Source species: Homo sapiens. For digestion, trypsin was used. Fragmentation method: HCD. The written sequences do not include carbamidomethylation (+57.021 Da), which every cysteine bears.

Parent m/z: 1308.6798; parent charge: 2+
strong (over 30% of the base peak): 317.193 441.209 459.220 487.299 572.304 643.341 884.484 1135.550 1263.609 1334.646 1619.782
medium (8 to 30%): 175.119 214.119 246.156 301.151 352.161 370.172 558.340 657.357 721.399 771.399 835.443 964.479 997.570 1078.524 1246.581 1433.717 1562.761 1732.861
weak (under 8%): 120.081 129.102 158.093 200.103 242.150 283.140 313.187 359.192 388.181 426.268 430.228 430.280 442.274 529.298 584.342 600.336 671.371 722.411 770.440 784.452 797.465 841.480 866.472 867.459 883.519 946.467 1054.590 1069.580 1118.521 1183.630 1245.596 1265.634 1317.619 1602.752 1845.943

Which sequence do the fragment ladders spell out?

Given a precursor m/z of 1308.6798 and a charge of 2+, the neutral mass equals 2615.345 Da.

Starting from water plus a proton (19.018), the y series reads from the C-terminus:
y1 175.119: +156.101 = R
y2 246.156: +71.037 = A
y3 317.193: +71.037 = A
y4 430.280: +113.087 = L/I
y5 487.299: +57.019 = G
y6 558.340: +71.041 = A
y7 721.399: +163.059 = Y
y8 835.443: +114.044 = N
y9 964.479: +129.036 = E
y10 1078.524: +114.045 = N
y11 1135.550: +57.026 = G
y12 1263.609: +128.059 = Q
y13 1334.646: +71.037 = A
y14 1433.717: +99.071 = V
y15 1562.761: +129.044 = E
y16 1619.782: +57.021 = G
y17 1732.861: +113.079 = L/I
y18 1845.943: +113.082 = L/I
The whole peptide (MH+) lies 770.41 above the last y ion, matching a stretch of undetermined residues

b series, reading in from the N-terminus, initial value a proton (1.007):
b2 214.119: +213.112 = possibly G + R, or N + V (order not shown)
b3 301.151: +87.032 = S
b4 388.181: +87.030 = S
b5 459.220: +71.039 = A
b6 572.304: +113.084 = L/I
b7 643.341: +71.037 = A
b8 771.399: +128.058 = Q
b9 884.484: +113.085 = L/I
b10 997.570: +113.086 = L/I
b11 1054.590: +57.020 = G
b12 1183.630: +129.040 = E

So far the sequence reads <213.112>SSALAQLLGEVAQGNENYAGLAAR, with masses in place of the unread parts. Leu and Ile weigh the same, so both are written L.

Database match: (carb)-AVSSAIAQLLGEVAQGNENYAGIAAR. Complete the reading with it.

213.112: (carb)-AV, 213.111 by calculation
Total: 2615.330 Da calculated, 2615.345 Da from the precursor.

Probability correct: 99%
Peaks accounted for: y1-NH3+ = 158.093, y1+ = 175.119, int AQ = 200.103, b2+ = 214.119, int QL = 242.150, y2+ = 246.156, b3-H2O+ = 283.140, b3+ = 301.151, int IAQ = 313.187, y3+ = 317.193, int SSAI = 359.192, b4-H2O+ = 370.172, b4+ = 388.181, int IAQL = 426.268, y4+ = 430.280, b5-H2O+ = 441.209, b5+ = 459.220, y5+ = 487.299, y6+ = 558.340, b6+ = 572.304, b7+ = 643.341, y7+ = 721.399, b8+ = 771.399, y8+ = 835.443, b9-H2O+ = 866.472, b9-NH3+ = 867.459, b9+ = 884.484, y9-H2O+ = 946.467, y9+ = 964.479, b10+ = 997.570, b11+ = 1054.590, y10+ = 1078.524, y11-NH3+ = 1118.521, y11+ = 1135.550, b12+ = 1183.630, y12-H2O+ = 1245.596, y12-NH3+ = 1246.581, y12+ = 1263.609, y13-NH3+ = 1317.619, y13+ = 1334.646, y14+ = 1433.717, y15+ = 1562.761, y16-NH3+ = 1602.752, y16+ = 1619.782, y17+ = 1732.861, y18+ = 1845.943